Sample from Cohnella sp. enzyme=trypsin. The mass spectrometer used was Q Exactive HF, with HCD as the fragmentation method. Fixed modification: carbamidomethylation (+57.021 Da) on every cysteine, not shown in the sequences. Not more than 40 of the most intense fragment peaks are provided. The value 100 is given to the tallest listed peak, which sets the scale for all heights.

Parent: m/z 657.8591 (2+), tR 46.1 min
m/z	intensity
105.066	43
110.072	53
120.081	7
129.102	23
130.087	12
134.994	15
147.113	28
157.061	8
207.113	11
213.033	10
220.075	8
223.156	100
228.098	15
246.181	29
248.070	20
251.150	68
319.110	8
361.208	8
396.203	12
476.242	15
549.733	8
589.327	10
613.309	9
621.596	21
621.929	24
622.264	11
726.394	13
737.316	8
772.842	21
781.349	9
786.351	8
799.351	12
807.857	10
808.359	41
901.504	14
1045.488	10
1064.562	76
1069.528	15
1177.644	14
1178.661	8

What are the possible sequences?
{"HIYAQLIDDVK": "99%"}

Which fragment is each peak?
{"H immonium": 110.07, "y1-H2O": 129.10, "y1-NH3": 130.09, "y1": 147.11, "a2": 223.16, "y2": 246.18, "b2": 251.15, "y3": 361.21, "b3-H2O": 396.20, "b5": 613.31, "b6": 726.39, "y8": 901.50, "y9": 1064.56, "b9": 1069.53, "y10": 1177.64}

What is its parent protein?
Large ribosomal subunit protein uL18 (rplR, A0ABT6T9A5, Cohnella hashimotonis), residues 39 to 49.

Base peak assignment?
The ion a2 gives the peak at m/z 223.156; it corresponds to the first 2 residues (HI), charge 1+, minus CO.

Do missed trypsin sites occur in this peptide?
Zero missed sites.